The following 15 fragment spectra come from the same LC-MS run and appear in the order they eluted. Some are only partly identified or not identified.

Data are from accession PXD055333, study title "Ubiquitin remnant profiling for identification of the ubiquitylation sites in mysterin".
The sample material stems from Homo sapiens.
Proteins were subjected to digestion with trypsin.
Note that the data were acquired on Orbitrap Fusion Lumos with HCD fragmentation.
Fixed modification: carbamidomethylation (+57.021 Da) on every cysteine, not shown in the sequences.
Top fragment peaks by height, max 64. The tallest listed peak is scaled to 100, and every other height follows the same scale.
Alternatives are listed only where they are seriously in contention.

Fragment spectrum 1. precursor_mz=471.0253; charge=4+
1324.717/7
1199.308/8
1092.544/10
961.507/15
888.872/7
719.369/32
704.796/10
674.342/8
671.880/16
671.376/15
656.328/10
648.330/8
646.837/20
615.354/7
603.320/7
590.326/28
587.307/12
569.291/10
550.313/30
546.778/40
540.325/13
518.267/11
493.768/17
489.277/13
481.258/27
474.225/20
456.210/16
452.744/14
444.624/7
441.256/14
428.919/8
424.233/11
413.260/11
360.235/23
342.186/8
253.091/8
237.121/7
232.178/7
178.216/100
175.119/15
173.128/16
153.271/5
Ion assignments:
175.119 y1 +R
493.768 y9++
550.313 y10++ +I
671.376 y11++ +K[+114.0429]
342.186 b3 +RGQ
441.256 b4 +V
540.325 b5 +V
1324.717 y11-NH3
424.233 b4-NH3
413.260 a4
671.880 y11++ isotope
Suggested sequence: RGQVVK[+114.0429]IIRPSETAGR
Conf.: 90%
Could also be: -
Intensity explained: 23%; Bonds covered: 6 of 15; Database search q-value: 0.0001; Taxon: Homo sapiens

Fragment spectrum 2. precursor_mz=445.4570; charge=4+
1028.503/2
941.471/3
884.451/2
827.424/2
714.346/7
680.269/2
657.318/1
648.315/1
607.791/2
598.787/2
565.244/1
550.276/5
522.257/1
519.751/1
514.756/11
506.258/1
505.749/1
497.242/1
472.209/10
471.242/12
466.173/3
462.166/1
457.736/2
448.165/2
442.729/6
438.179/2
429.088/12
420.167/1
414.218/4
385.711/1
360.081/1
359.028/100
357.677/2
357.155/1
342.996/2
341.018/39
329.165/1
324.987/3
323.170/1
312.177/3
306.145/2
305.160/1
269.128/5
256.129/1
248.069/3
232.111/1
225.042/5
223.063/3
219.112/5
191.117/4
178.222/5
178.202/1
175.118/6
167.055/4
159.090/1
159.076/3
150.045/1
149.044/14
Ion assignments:
175.118 y1 +R
312.177 y2 +H
472.209 y3 +C
714.346 y4 +K[+114.0429]
357.677 y4++
827.424 y5 +L
414.218 y5++
884.451 y6 +G
442.729 y6++
941.471 y7 +G
471.242 y7++
1028.503 y8 +S
514.756 y8++
550.276 y9++ +A
607.791 y10++ +D
657.318 y11++ +V
219.112 b2 +FA
306.145 b3 +S
466.173 b4 +C
565.244 b5 +V
680.269 b6 +D
505.749 y8-H2O++
598.787 y10-H2O++
648.315 y11-H2O++
448.165 b4-H2O
191.117 a2
438.179 a4
462.166 int(SCVD)
Suggested sequence: FASCVDASGGLK[+114.0429]CHR
Conf.: 99%
Could also be: -
Intensity explained: 32%; Bonds covered: 13 of 14; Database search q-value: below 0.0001; Taxon: Homo sapiens

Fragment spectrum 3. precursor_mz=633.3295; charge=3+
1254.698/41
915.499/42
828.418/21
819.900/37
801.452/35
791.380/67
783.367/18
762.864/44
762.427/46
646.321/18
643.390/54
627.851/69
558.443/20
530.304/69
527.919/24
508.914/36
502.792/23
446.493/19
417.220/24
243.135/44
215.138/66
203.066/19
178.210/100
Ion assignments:
417.220 y3 +QNR
530.304 y4 +L
643.390 y5 +I
801.452 y7 +SA
915.499 y8 +N
1254.698 y10 +PK[+114.0429]
627.851 y10++
828.418 y14++
243.135 b2 +LE
819.900 y14-NH3++
215.138 a2
Suggested sequence: LEADQSPK[+114.0429]NSAILQNR
Conf.: 90%
Could also be: -
Intensity explained: 54%; Bonds covered: 7 of 15; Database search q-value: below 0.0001; Taxon: Homo sapiens

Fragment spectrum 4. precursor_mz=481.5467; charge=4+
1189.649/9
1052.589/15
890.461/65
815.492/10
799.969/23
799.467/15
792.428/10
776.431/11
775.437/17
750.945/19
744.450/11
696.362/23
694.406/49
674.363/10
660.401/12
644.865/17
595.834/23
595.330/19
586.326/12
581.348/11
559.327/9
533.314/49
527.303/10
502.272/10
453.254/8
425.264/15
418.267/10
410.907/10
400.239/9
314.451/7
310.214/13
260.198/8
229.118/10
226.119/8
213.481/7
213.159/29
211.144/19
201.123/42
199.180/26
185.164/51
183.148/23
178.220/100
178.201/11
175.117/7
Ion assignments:
175.117 y1 +R
425.264 y3 +HL
1052.589 y8
1189.649 y9 +H
595.330 y9++
644.865 y10++ +V
694.406 y11++ +V
750.945 y12++ +L
799.467 y13++ +P
533.314 y13+++
400.239 y13++++
213.159 b2 +LV
586.326 y9-H2O++
185.164 a2
310.214 int(VIP)
595.834 y9++ isotope
799.969 y13++ isotope
Suggested sequence: LVIPLVVHSAQK[+114.0429]VHLR
Conf.: 99%
Could also be: -
Intensity explained: 43%; Bonds covered: 9 of 15; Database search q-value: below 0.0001; Taxon: Homo sapiens

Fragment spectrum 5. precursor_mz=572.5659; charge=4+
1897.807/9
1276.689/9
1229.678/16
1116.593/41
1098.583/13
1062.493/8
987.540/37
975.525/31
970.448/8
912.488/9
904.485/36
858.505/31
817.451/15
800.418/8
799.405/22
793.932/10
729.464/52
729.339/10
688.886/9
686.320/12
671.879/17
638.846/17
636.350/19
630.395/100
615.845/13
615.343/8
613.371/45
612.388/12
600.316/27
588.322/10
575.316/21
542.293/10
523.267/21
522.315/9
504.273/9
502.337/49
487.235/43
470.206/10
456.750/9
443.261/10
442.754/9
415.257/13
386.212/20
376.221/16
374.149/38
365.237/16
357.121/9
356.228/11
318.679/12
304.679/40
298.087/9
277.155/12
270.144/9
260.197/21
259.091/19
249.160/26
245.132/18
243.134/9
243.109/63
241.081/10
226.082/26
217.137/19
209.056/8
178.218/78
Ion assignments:
376.221 y3 +TQK
504.273 y4 +Q
575.316 y5 +A
817.451 y6 +K[+114.0429]
904.485 y7 +S
975.525 y8 +A
588.322 y10++ +SL
1276.689 y11 +T
638.846 y11++
523.267 b5
636.350 b6 +I
318.679 b6++
799.405 b7 +Y
912.488 b8 +L
456.750 b8++
600.316 b11++ +VTS
800.418 y6-NH3
Suggested sequence: HKDAAIYLVTSLASK[+114.0429]AQTQK
Conf.: 99%
Could also be: -
Intensity explained: 21%; Bonds covered: 13 of 19; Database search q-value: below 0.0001; Taxon: Homo sapiens

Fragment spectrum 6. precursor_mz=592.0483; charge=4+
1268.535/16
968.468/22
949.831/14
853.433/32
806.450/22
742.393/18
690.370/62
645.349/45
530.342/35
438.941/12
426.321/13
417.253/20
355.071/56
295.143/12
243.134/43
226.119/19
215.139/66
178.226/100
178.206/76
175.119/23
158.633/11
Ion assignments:
175.119 y1 +R
417.253 y2 +K[+114.0429]
530.342 y3 +I
690.370 y4 +C
853.433 y5 +Y
968.468 y6 +D
243.134 b2 +LE
742.393 b6
215.139 a2
Suggested sequence: LEIEKEIELGNEDYCIK[+114.0429]R
Conf.: 90%
Could also be: -
Intensity explained: 45%; Bonds covered: 8 of 17; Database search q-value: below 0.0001; Taxon: Homo sapiens

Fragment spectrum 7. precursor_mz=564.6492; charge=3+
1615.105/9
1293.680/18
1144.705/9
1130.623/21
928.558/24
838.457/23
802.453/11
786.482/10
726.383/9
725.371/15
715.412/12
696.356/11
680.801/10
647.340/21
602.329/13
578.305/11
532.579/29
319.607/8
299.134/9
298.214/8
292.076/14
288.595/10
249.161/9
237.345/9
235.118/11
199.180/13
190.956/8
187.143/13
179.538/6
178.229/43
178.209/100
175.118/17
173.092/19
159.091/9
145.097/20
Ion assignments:
175.118 y1 +R
928.558 y7
1130.623 y9 +SD
1293.680 y10 +Y
647.340 y10++
173.092 b2 +TA
145.097 a2
298.214 int(ALI)
Suggested sequence: TALIYSDGLK[+114.0429]EVLR
Conf.: 90%
Could also be: -
Intensity explained: 25%; Bonds covered: 5 of 13; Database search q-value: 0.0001; Taxon: Homo sapiens

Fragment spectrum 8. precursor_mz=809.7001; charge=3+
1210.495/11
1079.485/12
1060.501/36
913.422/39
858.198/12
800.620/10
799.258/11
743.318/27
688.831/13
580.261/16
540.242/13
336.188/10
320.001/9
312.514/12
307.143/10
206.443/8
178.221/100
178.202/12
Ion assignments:
307.143 y2 +CK
580.261 y4 +CI
743.318 y5 +Y
913.422 y7 +GL
1060.501 y8 +F
Suggested sequence: VNSGNK[+114.0429]YNDNFFGLYCICK
Conf.: 90%
Could also be: -
Intensity explained: 36%; Bonds covered: 5 of 18; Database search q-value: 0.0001; Taxon: Homo sapiens

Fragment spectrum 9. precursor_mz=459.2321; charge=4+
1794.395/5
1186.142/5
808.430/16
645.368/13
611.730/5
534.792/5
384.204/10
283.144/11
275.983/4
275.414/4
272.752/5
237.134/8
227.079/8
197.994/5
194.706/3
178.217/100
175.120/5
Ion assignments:
175.120 y1 +R
645.368 y4 +DK[+114.0429]L
808.430 y5 +Y
237.134 b2 +VH
384.204 b3 +F
Suggested sequence: VHFFNSFFYDK[+114.0429]LR
Conf.: 90%
Could also be: -
Intensity explained: 24%; Bonds covered: 5 of 12; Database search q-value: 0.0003; Taxon: Homo sapiens

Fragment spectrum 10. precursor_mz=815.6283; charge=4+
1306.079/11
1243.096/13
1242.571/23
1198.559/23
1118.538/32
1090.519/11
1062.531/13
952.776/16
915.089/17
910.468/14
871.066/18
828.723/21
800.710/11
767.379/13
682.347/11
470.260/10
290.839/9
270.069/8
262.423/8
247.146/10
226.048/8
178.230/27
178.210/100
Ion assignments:
682.347 y12++
910.468 y15++ +K[+114.0429]VD
1118.538 y20++
1198.559 y21++ +C
1306.079 y24++ +GAS
871.066 y24+++
Suggested sequence: EAGFLMGASCGGGNMK[+114.0429]VDDSAYESLGLRPR
Conf.: 60%
Could also be: none of these [40%]

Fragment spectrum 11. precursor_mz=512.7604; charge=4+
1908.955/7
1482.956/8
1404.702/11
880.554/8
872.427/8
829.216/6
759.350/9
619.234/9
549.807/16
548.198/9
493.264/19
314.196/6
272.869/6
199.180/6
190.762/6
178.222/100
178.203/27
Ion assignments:
759.350 y6
872.427 y7 +L
493.264 y8++ +L
549.807 y9++ +I
1404.702 b12
548.198 b5-H2O
619.234 b6-H2O
Suggested sequence: EGSYEAAK[+114.0429]ILLDHFANR
Conf.: 45%
Could also be: EGSYEAAK[+114.0429]LLLDHFANR [45%]
I/L variants: identical fragment masses.

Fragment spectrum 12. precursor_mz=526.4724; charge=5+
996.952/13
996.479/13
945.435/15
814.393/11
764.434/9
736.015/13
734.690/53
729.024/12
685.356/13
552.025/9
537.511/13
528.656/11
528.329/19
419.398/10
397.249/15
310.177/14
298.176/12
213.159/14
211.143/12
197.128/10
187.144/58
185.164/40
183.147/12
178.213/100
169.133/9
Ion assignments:
310.177 y2 +YK
685.356 y5 +EFV
814.393 y6 +E
945.435 y7 +M
734.690 y17+++
213.159 b2 +VL
185.164 a2
Suggested sequence: VLTLPLQAHHAMEK[+114.0429]MEEFVYK
Conf.: 90%
Could also be: -
Intensity explained: 31%; Bonds covered: 6 of 20; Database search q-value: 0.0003; Taxon: Homo sapiens

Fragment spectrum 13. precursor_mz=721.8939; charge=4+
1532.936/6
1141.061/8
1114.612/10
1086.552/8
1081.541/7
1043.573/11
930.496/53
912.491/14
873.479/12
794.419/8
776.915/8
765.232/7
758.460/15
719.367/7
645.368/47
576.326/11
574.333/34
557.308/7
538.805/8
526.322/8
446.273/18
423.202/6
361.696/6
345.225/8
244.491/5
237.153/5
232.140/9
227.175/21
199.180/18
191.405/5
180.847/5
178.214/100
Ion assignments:
232.140 y2 +GR
345.225 y3 +L
446.273 y4 +T
574.333 y5 +Q
645.368 y6 +A
758.460 y7 +L
873.479 y8 +D
930.496 y9 +G
1043.573 y10 +L
1114.612 y11 +A
227.175 b2 +IL
526.322 b5 +LGE
557.308 y5-NH3
912.491 y9-H2O
199.180 a2
Suggested sequence: ILLGEGPTNQK[+114.0429]GYTLAALGDLAQTLGR
Conf.: 90%
Could also be: -
Intensity explained: 58%; Bonds covered: 12 of 26; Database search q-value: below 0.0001; Taxon: Homo sapiens

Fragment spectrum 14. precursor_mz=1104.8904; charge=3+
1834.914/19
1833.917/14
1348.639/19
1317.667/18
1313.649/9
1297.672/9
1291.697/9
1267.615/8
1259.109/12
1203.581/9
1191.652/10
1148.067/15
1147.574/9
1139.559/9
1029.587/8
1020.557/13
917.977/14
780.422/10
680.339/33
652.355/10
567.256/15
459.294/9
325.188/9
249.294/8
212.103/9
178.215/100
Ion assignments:
459.294 y4
1191.652 y9
1833.917 y15
1203.581 y20++
1267.615 y21++ +Q
567.256 b5
680.339 b6 +I
1020.557 b9 +VQL
1259.109 y21-NH3++
325.188 int(PNI)
1834.914 y15 isotope
Suggested sequence: [-17.0265]-QPFPNIVQLGLCEPETSEVYQQAK[+114.0429]LQAK
Conf.: 90%
Could also be: -
Intensity explained: 37%; Bonds covered: 8 of 27; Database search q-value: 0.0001; Taxon: Homo sapiens

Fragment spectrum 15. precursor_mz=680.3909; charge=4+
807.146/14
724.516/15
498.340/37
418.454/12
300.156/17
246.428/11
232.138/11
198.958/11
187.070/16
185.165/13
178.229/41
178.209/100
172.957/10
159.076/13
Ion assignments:
498.340 y4
724.516 y6 +LL
807.146 y21+++
187.070 b2 +GE
300.156 b3 +L
159.076 a2
Suggested sequence: GELVGGLDIVKELK[+114.0429]ENGELLPILR
Conf.: 30%
Could also be: GELVGGLDIVK[+114.0429]ELKENGELLPILR [30%]; none of these [40%]
Localization is not certain.